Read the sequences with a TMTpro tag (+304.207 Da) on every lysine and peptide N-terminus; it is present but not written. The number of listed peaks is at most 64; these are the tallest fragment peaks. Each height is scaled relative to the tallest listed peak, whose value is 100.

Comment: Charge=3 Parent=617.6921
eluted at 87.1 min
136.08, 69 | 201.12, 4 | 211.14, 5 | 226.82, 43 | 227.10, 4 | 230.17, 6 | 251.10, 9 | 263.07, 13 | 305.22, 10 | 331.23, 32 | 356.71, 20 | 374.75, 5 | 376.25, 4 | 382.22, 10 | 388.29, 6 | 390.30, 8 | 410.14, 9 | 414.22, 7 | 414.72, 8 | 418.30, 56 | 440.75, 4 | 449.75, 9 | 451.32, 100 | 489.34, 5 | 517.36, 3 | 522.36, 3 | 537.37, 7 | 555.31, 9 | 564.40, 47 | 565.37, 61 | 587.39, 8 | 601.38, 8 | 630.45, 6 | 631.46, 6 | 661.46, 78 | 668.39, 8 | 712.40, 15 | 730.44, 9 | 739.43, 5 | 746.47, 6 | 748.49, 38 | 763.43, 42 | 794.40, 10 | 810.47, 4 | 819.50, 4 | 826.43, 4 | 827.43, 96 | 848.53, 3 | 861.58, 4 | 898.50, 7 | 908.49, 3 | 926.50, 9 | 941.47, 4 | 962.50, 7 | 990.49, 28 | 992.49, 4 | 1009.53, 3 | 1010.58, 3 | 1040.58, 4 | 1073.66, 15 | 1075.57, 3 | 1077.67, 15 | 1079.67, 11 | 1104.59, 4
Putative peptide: LFM[+15.9949]DYLSPLK (confidence 99%)
Mods: oxidation on M3
Precursor mass error: +1.9 ppm
Bond coverage: 9 of 9
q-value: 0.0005
Residues the ladder does not order: none
Labelled peaks: {"451.32": "y1", "827.43": "b4", "661.46": "y3", "136.08": "imm. Y", "565.37": "b2", "418.30": "b1", "564.40": "y2", "763.43": "b4-CH4SO", "748.49": "y4", "331.23": "y3 2+", "990.49": "b5", "712.40": "b3", "263.07": "int. M[+15.9949]D", "305.22": "tag ion", "410.14": "int. FM[+15.9949]D", "926.50": "b5-CH4SO", "390.30": "a1", "537.37": "a2", "962.50": "a5", "374.75": "y4 2+", "211.14": "int. PL", "201.12": "int. LS", "861.58": "y5"}

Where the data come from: Proteolysis: trypsin. What were the spectra measured on? Orbitrap Fusion Lumos.